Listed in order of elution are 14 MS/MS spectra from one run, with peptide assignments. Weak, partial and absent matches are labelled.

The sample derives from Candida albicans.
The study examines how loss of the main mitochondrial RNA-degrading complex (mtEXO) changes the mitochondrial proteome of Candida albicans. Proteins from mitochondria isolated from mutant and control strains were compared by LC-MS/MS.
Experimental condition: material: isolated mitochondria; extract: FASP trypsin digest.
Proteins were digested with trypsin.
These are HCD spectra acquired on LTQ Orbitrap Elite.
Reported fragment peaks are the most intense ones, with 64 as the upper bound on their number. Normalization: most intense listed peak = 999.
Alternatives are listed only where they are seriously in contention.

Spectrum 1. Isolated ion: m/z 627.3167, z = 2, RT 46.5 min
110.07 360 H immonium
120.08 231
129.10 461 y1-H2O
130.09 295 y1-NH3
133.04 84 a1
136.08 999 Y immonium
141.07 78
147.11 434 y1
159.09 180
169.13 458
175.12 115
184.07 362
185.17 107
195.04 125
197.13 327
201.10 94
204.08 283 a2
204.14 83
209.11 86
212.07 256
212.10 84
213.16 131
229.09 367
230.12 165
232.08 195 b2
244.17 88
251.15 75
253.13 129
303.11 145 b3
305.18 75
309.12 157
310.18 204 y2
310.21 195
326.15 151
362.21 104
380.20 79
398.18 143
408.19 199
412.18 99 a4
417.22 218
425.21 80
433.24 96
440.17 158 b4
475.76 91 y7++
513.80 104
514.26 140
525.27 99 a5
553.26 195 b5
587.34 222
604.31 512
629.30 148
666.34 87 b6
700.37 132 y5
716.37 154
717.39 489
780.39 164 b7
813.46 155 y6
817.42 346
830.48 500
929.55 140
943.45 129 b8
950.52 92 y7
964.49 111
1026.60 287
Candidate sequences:
1. C[+57.0215]AAHLINYYK with an M+1 precursor	firm, 99%

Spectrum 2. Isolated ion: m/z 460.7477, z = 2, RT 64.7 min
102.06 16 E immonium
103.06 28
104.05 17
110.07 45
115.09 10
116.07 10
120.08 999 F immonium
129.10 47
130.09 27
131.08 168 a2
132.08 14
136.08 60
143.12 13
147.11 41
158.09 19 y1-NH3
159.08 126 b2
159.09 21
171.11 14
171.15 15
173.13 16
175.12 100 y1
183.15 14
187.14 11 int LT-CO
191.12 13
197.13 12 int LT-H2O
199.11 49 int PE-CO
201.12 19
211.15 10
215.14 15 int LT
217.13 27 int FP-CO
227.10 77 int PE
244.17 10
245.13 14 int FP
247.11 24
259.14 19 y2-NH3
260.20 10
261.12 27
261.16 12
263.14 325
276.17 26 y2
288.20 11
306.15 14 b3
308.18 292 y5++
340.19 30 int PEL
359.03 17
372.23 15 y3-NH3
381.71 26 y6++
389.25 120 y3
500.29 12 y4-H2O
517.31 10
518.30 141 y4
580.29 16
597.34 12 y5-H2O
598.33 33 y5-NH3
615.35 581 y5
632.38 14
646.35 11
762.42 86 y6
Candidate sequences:
1. SAFPELTR	firm, 99%

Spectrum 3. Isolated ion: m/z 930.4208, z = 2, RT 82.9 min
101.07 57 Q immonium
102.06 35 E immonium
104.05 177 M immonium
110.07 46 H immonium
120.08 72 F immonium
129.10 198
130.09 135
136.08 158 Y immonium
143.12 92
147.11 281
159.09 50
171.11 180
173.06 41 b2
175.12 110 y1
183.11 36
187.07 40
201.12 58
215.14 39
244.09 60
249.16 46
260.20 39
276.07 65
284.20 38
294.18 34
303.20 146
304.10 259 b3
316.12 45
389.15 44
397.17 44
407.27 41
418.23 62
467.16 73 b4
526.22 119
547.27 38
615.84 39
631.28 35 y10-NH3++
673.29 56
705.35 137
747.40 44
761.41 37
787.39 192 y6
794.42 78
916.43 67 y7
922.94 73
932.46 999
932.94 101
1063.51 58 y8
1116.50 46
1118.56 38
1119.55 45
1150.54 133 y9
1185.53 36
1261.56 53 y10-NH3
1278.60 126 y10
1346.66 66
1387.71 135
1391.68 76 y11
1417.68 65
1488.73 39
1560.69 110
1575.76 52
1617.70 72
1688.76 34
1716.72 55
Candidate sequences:
1. DGMYIQSFEPHNTYR with an M+2 precursor	firm, 99%

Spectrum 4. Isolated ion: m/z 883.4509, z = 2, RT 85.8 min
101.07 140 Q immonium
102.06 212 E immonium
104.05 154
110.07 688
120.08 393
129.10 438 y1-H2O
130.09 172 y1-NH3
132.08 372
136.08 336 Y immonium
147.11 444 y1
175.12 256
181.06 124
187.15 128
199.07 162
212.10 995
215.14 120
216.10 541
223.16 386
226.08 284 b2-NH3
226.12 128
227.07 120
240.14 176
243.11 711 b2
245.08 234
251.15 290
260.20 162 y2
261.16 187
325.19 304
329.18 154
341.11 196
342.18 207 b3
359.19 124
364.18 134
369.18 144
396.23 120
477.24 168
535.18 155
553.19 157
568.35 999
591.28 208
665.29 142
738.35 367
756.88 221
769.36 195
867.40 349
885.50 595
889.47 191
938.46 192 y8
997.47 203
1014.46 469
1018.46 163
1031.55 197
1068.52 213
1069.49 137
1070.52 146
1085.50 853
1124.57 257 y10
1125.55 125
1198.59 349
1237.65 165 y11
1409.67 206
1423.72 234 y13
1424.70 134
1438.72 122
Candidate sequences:
1. NQVGELSVADTNNYLK with an M+1 precursor	good, 90%

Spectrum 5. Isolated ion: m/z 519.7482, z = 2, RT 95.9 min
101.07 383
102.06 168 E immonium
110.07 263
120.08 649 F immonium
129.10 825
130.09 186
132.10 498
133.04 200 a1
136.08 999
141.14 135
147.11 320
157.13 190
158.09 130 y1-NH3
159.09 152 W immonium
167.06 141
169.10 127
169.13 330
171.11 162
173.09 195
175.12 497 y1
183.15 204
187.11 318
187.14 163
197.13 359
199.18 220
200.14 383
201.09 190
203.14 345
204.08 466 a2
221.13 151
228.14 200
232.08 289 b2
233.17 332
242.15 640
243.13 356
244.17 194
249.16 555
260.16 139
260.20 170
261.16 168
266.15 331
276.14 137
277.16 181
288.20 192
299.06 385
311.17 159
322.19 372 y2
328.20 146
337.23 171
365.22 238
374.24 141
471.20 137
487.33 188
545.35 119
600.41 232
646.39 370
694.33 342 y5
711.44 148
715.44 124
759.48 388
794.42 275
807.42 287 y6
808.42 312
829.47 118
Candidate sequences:
1. C[+57.0215]AIGEWFR	tentative, 55%

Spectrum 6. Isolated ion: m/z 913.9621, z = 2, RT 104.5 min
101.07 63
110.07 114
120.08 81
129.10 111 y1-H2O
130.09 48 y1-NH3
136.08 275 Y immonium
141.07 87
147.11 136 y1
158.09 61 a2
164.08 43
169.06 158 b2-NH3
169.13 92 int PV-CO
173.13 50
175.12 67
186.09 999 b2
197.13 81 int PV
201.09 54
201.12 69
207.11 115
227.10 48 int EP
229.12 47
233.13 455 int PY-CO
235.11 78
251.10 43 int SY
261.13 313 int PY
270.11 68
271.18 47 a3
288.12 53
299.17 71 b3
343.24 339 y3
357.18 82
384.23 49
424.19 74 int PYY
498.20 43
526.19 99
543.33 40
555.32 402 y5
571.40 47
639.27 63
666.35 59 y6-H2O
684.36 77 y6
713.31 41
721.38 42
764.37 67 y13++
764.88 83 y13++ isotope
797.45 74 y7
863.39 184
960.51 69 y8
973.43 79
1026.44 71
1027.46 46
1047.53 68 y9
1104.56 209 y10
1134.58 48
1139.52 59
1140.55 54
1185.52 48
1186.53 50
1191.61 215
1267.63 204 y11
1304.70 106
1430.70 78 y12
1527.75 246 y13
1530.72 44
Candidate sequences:
1. ANIPYYGSYLEPDPVK with an M+1 precursor	firm, 99%

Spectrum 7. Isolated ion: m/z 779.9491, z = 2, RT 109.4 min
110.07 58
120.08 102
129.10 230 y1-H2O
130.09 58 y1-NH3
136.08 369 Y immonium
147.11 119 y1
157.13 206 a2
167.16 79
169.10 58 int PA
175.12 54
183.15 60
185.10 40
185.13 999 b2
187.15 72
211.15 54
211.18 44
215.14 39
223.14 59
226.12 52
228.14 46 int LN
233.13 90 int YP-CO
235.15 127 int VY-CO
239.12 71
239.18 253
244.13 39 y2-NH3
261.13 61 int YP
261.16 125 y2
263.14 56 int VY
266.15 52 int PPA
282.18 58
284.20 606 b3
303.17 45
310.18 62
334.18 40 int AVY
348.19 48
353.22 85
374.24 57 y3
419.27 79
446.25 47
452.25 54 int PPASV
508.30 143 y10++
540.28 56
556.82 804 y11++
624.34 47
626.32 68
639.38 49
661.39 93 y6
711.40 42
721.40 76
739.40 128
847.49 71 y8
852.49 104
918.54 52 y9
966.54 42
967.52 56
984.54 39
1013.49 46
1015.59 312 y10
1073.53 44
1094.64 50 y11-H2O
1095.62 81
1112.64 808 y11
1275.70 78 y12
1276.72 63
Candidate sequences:
1. IAVYPPASVSSILNK	firm, 99%

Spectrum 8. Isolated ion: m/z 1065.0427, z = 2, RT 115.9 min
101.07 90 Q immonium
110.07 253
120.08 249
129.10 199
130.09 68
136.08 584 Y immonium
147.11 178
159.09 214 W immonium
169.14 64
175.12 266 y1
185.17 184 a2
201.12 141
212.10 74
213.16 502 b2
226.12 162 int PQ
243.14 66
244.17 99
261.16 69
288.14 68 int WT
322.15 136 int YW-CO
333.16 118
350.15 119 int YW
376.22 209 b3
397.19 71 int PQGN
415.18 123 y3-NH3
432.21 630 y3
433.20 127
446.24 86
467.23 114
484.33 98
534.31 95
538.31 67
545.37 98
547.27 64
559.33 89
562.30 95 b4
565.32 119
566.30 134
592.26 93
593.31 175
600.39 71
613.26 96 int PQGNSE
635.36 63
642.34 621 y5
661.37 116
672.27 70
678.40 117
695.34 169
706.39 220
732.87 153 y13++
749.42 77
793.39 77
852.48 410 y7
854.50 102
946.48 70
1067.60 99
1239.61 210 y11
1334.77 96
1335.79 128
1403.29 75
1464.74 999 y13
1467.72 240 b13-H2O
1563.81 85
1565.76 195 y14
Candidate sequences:
1. VLYWTPQGNSEPIPIPC[+57.0215]R with an M+2 precursor	firm, 99%

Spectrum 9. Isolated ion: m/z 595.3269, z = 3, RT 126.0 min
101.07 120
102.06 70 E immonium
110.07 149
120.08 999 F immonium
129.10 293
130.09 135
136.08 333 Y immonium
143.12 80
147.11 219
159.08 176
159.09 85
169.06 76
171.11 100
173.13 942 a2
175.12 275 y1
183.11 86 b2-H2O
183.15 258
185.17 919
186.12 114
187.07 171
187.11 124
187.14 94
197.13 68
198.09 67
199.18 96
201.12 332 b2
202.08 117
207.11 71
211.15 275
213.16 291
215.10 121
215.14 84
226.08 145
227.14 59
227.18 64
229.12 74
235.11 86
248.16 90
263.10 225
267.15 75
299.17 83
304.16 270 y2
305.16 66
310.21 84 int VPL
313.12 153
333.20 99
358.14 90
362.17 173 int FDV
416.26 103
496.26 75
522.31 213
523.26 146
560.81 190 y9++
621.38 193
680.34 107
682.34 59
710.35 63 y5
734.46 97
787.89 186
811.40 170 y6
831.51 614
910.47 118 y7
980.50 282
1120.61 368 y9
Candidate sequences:
1. SLFDVVPLVTYKDER with an M+3 precursor	firm, 99%

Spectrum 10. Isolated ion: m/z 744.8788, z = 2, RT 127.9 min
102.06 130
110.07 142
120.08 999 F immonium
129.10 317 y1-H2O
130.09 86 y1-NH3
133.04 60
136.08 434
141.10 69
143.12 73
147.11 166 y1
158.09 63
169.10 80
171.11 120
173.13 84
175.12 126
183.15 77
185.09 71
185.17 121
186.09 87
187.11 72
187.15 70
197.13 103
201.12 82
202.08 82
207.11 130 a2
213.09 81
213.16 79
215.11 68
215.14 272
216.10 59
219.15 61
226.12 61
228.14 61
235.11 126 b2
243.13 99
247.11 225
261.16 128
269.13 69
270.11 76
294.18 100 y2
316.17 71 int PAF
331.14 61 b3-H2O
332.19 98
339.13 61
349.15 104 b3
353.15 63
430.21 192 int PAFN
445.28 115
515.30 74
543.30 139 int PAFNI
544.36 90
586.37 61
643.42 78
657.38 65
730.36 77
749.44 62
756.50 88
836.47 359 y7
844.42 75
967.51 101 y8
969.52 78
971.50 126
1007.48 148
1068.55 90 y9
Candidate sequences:
1. FSNATMPAFNIFK with an M+1 precursor	firm, 99%

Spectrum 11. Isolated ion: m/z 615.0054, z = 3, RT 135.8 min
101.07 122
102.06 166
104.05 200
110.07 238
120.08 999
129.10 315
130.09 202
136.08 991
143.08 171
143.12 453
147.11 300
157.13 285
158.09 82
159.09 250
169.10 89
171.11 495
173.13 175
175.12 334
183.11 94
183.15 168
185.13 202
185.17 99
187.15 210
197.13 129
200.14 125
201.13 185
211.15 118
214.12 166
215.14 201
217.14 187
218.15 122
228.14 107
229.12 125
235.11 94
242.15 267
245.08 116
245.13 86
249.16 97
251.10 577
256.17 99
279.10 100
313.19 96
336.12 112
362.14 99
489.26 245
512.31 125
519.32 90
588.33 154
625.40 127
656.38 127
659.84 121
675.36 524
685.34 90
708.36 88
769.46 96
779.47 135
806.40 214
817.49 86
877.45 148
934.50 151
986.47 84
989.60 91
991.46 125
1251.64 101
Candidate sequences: none found

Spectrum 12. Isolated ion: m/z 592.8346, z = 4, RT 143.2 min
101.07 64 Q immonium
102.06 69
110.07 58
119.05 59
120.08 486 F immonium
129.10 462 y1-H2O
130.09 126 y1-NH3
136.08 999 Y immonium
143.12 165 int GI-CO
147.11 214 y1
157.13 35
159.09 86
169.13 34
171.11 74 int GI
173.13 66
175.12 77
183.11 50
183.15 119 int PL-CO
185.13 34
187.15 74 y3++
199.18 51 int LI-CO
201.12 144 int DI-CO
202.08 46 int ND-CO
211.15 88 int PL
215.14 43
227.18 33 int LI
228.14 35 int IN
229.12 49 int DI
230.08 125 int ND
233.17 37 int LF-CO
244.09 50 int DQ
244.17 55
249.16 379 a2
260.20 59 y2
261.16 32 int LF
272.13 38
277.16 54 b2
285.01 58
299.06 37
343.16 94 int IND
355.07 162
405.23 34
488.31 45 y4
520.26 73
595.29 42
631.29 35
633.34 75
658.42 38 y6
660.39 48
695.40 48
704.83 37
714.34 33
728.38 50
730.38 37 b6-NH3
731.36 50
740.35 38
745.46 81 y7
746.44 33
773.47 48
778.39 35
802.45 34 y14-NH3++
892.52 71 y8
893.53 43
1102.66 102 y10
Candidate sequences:
1. YINDIKDQFKPLFSGIDLIK with an M+1 precursor	good, 90%

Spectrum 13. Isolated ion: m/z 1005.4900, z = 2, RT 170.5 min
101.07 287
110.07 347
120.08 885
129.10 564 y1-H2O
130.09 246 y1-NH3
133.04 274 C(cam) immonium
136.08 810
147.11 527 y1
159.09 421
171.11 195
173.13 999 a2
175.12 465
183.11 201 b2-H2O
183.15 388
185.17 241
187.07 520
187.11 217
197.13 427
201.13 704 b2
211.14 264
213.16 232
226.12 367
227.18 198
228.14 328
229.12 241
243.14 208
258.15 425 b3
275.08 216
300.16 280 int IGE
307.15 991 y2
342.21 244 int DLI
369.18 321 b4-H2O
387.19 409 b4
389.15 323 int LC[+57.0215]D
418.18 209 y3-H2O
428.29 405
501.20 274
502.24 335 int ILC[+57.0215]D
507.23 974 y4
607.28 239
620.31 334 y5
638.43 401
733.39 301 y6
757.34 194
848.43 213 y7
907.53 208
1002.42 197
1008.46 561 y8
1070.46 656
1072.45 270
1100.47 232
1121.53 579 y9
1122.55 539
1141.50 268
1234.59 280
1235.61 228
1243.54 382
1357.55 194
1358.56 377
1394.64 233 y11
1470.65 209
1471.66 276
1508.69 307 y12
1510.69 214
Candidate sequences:
1. SIGELNC[+57.0215]ILC[+57.0215]DLIAEC[+57.0215]K with an M+2 precursor	firm, 99%

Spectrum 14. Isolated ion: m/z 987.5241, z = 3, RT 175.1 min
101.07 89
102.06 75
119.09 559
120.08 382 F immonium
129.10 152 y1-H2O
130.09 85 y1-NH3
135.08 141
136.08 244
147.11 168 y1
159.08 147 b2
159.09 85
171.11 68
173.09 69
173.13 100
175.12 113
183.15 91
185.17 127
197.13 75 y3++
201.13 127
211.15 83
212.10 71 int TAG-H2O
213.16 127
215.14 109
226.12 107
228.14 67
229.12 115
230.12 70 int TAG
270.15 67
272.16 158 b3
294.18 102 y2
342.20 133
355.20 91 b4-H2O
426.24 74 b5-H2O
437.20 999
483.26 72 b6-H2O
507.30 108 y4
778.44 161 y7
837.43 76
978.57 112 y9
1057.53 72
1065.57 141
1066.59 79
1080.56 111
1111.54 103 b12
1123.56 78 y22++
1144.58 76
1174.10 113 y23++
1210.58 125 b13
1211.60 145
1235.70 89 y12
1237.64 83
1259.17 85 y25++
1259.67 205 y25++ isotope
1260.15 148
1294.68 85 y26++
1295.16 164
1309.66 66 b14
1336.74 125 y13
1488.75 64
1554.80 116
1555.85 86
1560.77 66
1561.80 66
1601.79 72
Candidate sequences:
1. TGLTAGITSAESVVISDTGLSSLTGINVFK, carrying a sodium ion in place of a proton (+21.982 Da) at an undetermined site	good, 90%